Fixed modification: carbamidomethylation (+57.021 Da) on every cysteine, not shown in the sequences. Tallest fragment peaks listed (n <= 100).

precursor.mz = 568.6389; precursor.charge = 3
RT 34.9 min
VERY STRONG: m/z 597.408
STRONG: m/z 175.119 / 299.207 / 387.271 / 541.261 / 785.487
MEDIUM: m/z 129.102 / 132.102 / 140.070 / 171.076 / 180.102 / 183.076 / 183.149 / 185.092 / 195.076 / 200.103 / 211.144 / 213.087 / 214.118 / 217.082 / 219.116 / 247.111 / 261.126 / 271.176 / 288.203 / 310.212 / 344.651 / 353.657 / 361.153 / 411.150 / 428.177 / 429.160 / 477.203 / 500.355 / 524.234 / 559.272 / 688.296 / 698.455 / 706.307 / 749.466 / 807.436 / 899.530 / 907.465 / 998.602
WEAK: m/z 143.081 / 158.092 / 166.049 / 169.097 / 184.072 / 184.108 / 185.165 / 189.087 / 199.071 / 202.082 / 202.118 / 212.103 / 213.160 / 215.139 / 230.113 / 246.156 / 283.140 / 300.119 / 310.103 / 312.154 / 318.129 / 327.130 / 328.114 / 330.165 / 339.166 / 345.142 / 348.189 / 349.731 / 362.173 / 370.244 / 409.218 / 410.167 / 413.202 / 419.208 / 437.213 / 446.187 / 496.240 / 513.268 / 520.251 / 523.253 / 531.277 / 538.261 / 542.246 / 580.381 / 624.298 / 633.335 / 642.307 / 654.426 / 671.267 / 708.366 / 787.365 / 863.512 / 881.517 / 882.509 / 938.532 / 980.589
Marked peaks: 175.119 y1+, 288.203 y2+, 387.271 y3+, 500.355 y4+, 597.408 y5+, 299.207 y5++, 698.455 y6+, 349.731 y6++, 785.487 y7+, 899.530 y8+, 998.602 y9+, 230.113 b2+, 345.142 b3+, 446.187 b4+, 559.272 b5+, 706.307 b6+, 158.092 y1-NH3+, 271.176 y2-NH3+, 370.244 y3-NH3+, 580.381 y5-NH3+, 881.517 y8-H2O+, 882.509 y8-NH3+, 980.589 y9-H2O+, 212.103 b2-H2O+, 213.087 b2-NH3+, 327.130 b3-H2O+, 328.114 b3-NH3+, 428.177 b4-H2O+, 429.160 b4-NH3+, 541.261 b5-H2O+, 542.246 b5-NH3+, 642.307 b6-CH4SO+, 688.296 b6-H2O+, 787.365 b7-H2O+, 202.118 a2+, 531.277 a5+, 171.076 internal-ST-H2O, 183.149 internal-PI-CO, 184.072 internal-NS-H2O, 185.165 internal-IV-CO, 189.087 internal-ST, 199.071 internal-TD-H2O, 202.082 internal-NS, 211.144 internal-PI, 213.160 internal-IV, 214.118 internal-VN, 215.139 internal-TL, 217.082 internal-TD, 219.116 internal-M(ox)V-CO, 247.111 internal-M(ox)V, 261.126 internal-LM(ox), 300.119 internal-TDT-H2O, 310.212 internal-PIV, 312.154 internal-DTL-H2O, 318.129 internal-TDT, 330.165 internal-DTL, 361.153 internal-M(ox)VN, 362.173 internal-TLM(ox), 477.203 internal-DTLM(ox)
Peptide candidates:
1) QTDTLM(ox)VNSTPIVIR	99%
Mods: oxidation on M6; Calculated monoisotopic mass: 1702.8924 Da; Bond coverage: 13 of 14; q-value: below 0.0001; Protein match: Exported protein (VSAL_I2192, B6EIK7); Organism: Aliivibrio salmonicida; Order not fixed by the main ion series: Q1-T2

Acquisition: organism=Aliivibrio salmonicida LFI1238. Sample details: strain: LFI1238; medium: minimal medium with 1% beta-chitin as sole carbon source; time: mid-exponential phase. The protein sample was treated with trypsin for digestion. Spectra from Q Exactive, fragmentation method HCD.